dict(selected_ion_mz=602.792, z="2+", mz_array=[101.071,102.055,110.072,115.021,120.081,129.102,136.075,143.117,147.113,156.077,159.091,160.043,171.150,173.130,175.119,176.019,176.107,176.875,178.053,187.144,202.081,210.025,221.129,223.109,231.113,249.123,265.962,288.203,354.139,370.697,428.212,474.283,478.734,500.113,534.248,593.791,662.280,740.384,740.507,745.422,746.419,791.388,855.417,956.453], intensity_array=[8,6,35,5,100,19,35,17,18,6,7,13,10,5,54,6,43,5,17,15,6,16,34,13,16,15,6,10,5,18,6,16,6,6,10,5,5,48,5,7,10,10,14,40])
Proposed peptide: FTTDHEWLR (0.99)
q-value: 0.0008
Order not fixed by the main ion series: F1-T2, H5-E6
Identified fragments: E immonium = 102.06 | H immonium = 110.07 | F immonium = 120.08 | W immonium = 159.09 | y1 = 175.12 | a2 = 221.13 | b2-H2O = 231.11 | b2 = 249.12 | y2 = 288.20 | TDH internal = 354.14 | y5 2+ = 370.70 | y6 2+ = 428.21 | y3 = 474.28 | y7 2+ = 478.73 | precursor-H2O 2+ = 593.79 | y5 = 740.38 | y6 = 855.42 | y7 = 956.45

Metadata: Proteins were proteolysed with trypsin. MS/MS acquired on Orbitrap Fusion. Charge deconvolution was applied to those fragments whose charge was readable.